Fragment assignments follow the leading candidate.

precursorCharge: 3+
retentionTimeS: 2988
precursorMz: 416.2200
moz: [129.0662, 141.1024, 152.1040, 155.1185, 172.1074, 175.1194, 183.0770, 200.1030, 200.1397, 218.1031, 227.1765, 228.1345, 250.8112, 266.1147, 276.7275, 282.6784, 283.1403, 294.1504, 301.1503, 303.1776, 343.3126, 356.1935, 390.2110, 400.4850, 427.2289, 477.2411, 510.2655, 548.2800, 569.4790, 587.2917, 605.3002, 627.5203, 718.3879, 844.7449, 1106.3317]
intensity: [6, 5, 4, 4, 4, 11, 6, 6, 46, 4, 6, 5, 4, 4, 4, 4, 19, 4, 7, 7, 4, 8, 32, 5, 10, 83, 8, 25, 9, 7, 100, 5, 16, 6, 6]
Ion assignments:
175.1194	y(1) +R
303.1776	y(2) +Q
390.2110	y(3) +S
477.2411	y(4) +S
548.2800	y(5) +A
605.3002	y(6) +G
718.3879	y(7) +L
228.1345	b(2) +NI
356.1935	b(3) +Q
427.2289	b(4) +A
587.2917	y(6)-H2O
294.1504	y(6)-H2O++
510.2655	b(5)-H2O
200.1397	a(2)
129.0662	GA internal
172.1074	QA-CO internal
200.1030	QA internal
283.1403	QAT-H2O internal
301.1503	QAT internal
Sequence: NIQATLGASSQR selected as M+1 (fairly confident, 90%)
Molecular formula: C50H88N18O19 | Theoretical neutral mass: 1244.6473 Da | Intensity explained: 84% | Bonds covered: 10 of 11 | Protein match: Scavenger receptor class A member 3 (SCARA3, Q6AZY7) | Species: Homo sapiens | Order not shown by the fragments: N1-I2

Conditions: Sample origin: Homo sapiens. Proteolysis was carried out with trypsin. Precursors were fragmented using HCD.